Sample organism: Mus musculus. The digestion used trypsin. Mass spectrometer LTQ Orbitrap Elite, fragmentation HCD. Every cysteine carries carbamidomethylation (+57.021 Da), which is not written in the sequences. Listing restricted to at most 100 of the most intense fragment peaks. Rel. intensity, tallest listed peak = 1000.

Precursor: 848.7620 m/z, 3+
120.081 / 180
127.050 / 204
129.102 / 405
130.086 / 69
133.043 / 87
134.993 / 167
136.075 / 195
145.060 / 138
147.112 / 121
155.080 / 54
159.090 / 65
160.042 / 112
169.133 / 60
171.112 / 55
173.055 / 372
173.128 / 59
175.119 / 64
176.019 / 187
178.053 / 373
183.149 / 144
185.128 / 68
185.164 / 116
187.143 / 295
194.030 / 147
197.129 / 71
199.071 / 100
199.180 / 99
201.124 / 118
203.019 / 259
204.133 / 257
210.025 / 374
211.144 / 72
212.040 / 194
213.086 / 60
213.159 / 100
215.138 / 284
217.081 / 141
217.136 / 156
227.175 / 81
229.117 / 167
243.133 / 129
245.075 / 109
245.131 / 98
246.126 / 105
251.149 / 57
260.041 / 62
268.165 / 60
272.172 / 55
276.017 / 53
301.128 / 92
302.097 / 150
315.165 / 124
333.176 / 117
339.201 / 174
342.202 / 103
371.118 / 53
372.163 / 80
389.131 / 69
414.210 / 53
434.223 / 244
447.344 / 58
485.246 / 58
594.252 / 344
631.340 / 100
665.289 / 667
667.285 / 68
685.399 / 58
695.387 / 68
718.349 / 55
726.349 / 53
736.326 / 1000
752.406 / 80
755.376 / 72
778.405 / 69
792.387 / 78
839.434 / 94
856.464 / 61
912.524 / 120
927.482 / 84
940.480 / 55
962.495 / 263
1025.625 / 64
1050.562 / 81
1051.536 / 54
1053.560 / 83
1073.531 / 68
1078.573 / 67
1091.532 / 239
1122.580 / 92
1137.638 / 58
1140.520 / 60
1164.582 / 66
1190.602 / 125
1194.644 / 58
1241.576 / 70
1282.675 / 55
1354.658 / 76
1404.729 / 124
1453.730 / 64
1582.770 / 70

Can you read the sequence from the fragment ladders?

Precursor (3+) at m/z 848.7620: neutral mass 2543.264 Da.

y series (read from the C-terminus; start 19.018, water plus a proton):
y1 147.112: +128.094 = K
y2 204.133: +57.021 = G
y3 333.176: +129.043 = E
y4 434.223: +101.047 = T
y5 594.252: +160.029 = C(+57.02)
y6 665.289: +71.037 = A
y7 736.326: +71.037 = A
y9 962.495: +226.169 = possibly L/I + L/I
y10 1091.532: +129.037 = E
y11 1190.602: +99.070 = V
y13 1404.729: +214.127 = a gap that fits L/I + T (order open)
Gap from the last y ion to MH+: 1139.54 = residues left unassigned

b ions: N-terminus first, starting mass one proton (1.007):
b2 173.055: +172.048 = a gap that fits D + G (order open)
b3 302.097: +129.042 = E
b4 389.131: +87.034 = S
b? 1140.520: +751.389 = residues left unassigned
b? 1241.576: +101.056 = T
b? 1354.658: +113.082 = L/I
b? 1453.730: +99.072 = V
b? 1582.770: +129.040 = E

Reading, N- to C-terminus: (172.048 Da)ES(751.389 Da)TLVE(226.169 Da)AACTEGK (unresolved stretches are given as masses). Each L may be isoleucine.

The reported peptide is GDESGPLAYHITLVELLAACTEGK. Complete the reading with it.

172.048: GD, 172.048 by calculation
751.389: GPLAYHI, 751.402 by calculation
226.169: LL, 226.168 by calculation
Peptide mass: 2543.258 Da (calculated).

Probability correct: 99%
Explained peaks: 736.326 (y(7)), 665.289 (y(6)), 129.102 (y(1)-H2O), 173.055 (b(2)), 594.252 (y(5)), 962.495 (y(9)), 204.133 (y(2)), 434.223 (y(4)), 1091.532 (y(10)), 136.075 (immonium Y), 339.201 (internal GPLA), 302.097 (b(3)), 145.060 (a(2)), 1190.602 (y(11)), 315.165 (y(3)-H2O), 1404.729 (y(13)), 147.112 (y(1)), 333.176 (y(3)), 342.202 (internal LVE), 133.043 (immonium C(cam)), 372.163 (internal AYH), 1354.658 (b(13)), 1582.770 (b(15)), 1241.576 (b(12)), 130.086 (y(1)-NH3), 389.131 (b(4)), 1073.531 (y(10)-H2O), 695.387 (internal PLAYHI), 1078.573 (y(20)++), 1453.730 (b(14)), 268.165 (internal GPL), 1140.520 (b(11)), 485.246 (internal LAYH), 414.210 (internal YHI), 371.118 (b(4)-H2O)